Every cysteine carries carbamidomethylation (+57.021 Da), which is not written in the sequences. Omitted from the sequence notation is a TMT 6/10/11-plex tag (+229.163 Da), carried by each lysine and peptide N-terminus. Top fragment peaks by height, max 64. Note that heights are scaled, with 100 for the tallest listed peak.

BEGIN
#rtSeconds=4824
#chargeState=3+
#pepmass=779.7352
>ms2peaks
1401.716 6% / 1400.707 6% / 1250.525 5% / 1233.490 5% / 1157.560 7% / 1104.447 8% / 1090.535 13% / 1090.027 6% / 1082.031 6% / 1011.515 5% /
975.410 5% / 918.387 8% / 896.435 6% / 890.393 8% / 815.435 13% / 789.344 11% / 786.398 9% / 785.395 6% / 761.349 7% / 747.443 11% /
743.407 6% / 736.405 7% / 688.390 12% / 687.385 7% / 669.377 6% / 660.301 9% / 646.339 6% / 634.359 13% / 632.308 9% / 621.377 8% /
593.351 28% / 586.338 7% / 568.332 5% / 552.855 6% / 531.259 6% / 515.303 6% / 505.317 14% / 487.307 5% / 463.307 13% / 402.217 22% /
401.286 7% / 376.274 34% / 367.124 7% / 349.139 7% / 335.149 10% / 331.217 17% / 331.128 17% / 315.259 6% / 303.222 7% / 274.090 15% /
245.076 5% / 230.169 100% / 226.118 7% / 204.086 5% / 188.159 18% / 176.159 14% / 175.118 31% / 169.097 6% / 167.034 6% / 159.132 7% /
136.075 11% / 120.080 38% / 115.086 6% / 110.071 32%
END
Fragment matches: 376.274 is y1; 505.317 is y2; 634.359 is y3; 747.443 is y4; 552.855 is y5^2+; 402.217 is b2; 531.259 is b3; 660.301 is b4; 789.344 is b5; 918.387 is b6; 975.410 is b7; 1104.447 is b8; 1233.490 is b9; 487.307 is y2-18; 632.308 is a4; 761.349 is a5; 890.393 is a6; 230.169 is cleaved tag
Proposed peptide: GDEEEEGEEKLEEK 0.99
PTMs: only the fixed ones; Chemical formula: C90[13C]12H164N19[15N]3O39; Mass error: -0.1 ppm; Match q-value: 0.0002; Protein: Calnexin (CANX, P27824); Taxon: Homo sapiens; Neutral mass: 2336.184 Da; Residues whose order the peaks leave open: G1-D2

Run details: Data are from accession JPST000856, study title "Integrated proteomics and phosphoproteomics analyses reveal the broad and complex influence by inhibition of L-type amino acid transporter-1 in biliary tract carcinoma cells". The sample comes from Homo sapiens. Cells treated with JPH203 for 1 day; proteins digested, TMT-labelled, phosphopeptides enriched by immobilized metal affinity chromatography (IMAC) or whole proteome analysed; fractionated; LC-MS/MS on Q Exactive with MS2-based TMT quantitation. Recorded for this sample: strain: KKU-100; material: biliary tract cancer cells; extract: whole proteome. Protease for the digest: trypsin. The mass spectrometer was Q Exactive.